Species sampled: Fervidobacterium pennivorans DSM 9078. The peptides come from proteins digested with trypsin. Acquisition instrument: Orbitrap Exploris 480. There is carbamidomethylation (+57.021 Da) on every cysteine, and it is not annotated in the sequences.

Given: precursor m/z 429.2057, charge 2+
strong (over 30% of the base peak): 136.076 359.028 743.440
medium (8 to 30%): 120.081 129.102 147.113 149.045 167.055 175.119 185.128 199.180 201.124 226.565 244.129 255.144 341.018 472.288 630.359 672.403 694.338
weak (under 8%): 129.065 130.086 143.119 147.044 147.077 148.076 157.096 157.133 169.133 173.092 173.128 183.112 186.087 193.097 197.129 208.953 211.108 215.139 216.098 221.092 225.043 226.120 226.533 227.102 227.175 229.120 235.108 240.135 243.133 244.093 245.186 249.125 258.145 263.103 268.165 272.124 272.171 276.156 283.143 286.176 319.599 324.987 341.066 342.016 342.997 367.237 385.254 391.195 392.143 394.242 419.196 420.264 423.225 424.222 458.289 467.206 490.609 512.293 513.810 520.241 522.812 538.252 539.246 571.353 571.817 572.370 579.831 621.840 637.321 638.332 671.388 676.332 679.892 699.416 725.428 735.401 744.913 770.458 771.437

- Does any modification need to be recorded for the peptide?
  No reportable modification.

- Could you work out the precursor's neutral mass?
  856.397 Da, i.e. (m/z − 1.00728) × 2.

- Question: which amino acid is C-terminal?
  Lysine, written K.

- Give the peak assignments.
  y1 = 147.113 | y2 = 276.156 | y3 = 423.225 | y4 = 538.252 | y5 = 637.321 | y6 = 694.338 | b2 = 221.092 | y1-H2O = 129.102 | y1-NH3 = 130.086 | y2-H2O = 258.145 | y4-H2O = 520.241 | y6-H2O = 676.332 | a2 = 193.097 | int GVD = 272.124 | int DFE = 392.143 | int GVDF = 419.196 | F immonium = 120.081 | Y immonium = 136.076

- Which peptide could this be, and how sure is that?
  YGVDFEK
Match confidence: confident
Other contenders: none close

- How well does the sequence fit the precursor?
  The calculated m/z equals 429.2056; accordingly, the error equals +0.2 ppm.

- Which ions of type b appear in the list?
  b2.